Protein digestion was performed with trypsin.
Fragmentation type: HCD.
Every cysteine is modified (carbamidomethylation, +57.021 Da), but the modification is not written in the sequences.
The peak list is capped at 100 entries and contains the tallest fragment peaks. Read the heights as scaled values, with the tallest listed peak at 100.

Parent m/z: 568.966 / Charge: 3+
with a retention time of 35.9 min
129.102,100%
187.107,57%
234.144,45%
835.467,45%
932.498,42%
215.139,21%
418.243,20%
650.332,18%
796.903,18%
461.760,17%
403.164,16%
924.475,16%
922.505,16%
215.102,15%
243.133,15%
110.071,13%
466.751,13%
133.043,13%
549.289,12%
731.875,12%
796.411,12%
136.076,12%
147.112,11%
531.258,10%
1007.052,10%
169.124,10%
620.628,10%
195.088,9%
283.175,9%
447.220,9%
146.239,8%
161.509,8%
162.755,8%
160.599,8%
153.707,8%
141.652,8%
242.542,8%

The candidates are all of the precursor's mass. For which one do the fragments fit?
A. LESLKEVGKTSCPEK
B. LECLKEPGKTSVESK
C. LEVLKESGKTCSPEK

B, LECLKEPGKTSVESK. The number of matched b and y ions is 5 for A, 10 for B and 5 for C.

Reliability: 99%
Labelled peaks: 147.112 is y1, 234.144 is y2, 549.289 is y5, 650.332 is y6, 932.498 is y9, 466.751 is y9 2+, 731.875 is y13 2+, 796.411 is y14 2+, 243.133 is b2, 403.164 is b3, 129.102 is y1-H2O, 215.139 is a2, 283.175 is internal-PGK, 531.258 is internal-ECLK, 133.043 is Imm-C(cam)